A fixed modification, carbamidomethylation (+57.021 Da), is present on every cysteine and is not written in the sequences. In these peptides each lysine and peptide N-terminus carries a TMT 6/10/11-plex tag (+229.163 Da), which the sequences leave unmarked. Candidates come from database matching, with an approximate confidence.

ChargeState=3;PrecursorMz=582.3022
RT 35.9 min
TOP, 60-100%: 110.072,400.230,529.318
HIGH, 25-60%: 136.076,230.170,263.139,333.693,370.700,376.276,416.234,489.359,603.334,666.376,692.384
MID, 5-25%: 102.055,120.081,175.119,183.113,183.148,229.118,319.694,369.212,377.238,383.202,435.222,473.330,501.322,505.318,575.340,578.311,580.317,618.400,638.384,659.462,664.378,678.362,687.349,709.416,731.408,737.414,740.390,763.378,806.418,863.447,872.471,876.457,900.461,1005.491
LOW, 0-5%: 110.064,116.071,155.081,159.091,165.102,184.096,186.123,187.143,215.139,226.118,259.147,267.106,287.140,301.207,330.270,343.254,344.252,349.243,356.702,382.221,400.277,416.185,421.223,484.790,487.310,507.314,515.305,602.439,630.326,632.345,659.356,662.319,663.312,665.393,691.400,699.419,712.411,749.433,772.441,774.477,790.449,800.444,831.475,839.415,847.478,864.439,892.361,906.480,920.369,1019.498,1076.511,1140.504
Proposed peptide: FPEHELTFDPQR
Match confidence: 0.99
Modified residues: only the fixed ones
Calculated mass: 1743.8783 Da
Error: +3.7 ppm
Protein's organism: Homo sapiens
Residues whose order the peaks leave open: P2-E3, F8-D9, P10-Q11
Assigned peaks: 102.055 -> imm. E; 110.072 -> imm. H; 120.081 -> imm. F; 175.119 -> y1; 230.170 -> whole tag; 349.243 -> a1; 370.700 -> b4 2+; 377.238 -> b1; 382.221 -> y3-H2O; 383.202 -> y3-NH3; 400.230 -> y3; 435.222 -> b5 2+; 575.340 -> a3; 603.334 -> b3; 662.319 -> y5; 740.390 -> b4; 763.378 -> y6; 876.457 -> y7; 1005.491 -> y8

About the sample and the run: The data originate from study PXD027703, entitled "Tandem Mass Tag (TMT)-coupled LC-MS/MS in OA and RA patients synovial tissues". The biological material was derived from Homo sapiens. The sample: run type: fraction series; material: synovial tissue; mixed groups: rheumatoid arthritis pools and osteoarthritis pools; extract: high pH reversed-phase peptide fraction. Proteolysis: trypsin. The measurements used Q Exactive as the mass spectrometer and HCD for fragmentation.